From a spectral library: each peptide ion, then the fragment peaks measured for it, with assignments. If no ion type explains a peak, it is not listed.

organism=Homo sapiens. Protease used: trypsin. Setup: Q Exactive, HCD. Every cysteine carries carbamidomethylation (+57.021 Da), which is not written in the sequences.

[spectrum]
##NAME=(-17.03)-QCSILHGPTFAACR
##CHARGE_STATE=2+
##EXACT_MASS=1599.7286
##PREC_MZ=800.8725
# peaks
120.081 ... 86 imm F
175.119 ... 133 y1+
227.174 ... 75 int. IL
272.069 ... 96 b2+
341.090 ... 82 b3-H2O+
359.101 ... 201 b3+
444.190 ... 197 a4+
454.173 ... 157 b4-H2O+
472.184 ... 217 b4+
508.739 ... 332 y9++
565.276 ... 77 y10++
585.271 ... 63 b5+
694.331 ... 111 a6+
722.325 ... 128 b6+
822.391 ... 337 y7+
879.411 ... 999 y8+
1016.470 ... 439 y9+
1129.556 ... 131 y10+
Match probability: 0.99

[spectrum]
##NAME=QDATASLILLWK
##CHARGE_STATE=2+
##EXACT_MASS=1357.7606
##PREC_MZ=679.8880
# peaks
101.071 ... 284 a1+
147.112 ... 406 y1+
159.091 ... 894 imm W
201.123 ... 322 int. SL
226.082 ... 304 b2-H2O+
227.065 ... 337 b2-NH3+
227.174 ... 231 int. LI
244.092 ... 442 b2+
298.104 ... 288 b3-NH3+
314.205 ... 298 int. SLI
315.129 ... 244 b3+
333.191 ... 999 y2+
385.243 ... 209 int. ASLI
399.150 ... 353 b4-NH3+
446.276 ... 451 y3+
559.359 ... 381 y4+
669.316 ... 212 b7-H2O+
670.882 ... 320 precursor-H2O++
672.437 ... 217 y5+
782.401 ... 389 b8-H2O+
785.525 ... 228 y6+
872.556 ... 417 y7+
895.479 ... 324 b9-H2O+
943.591 ... 278 y8+
Match probability: 0.99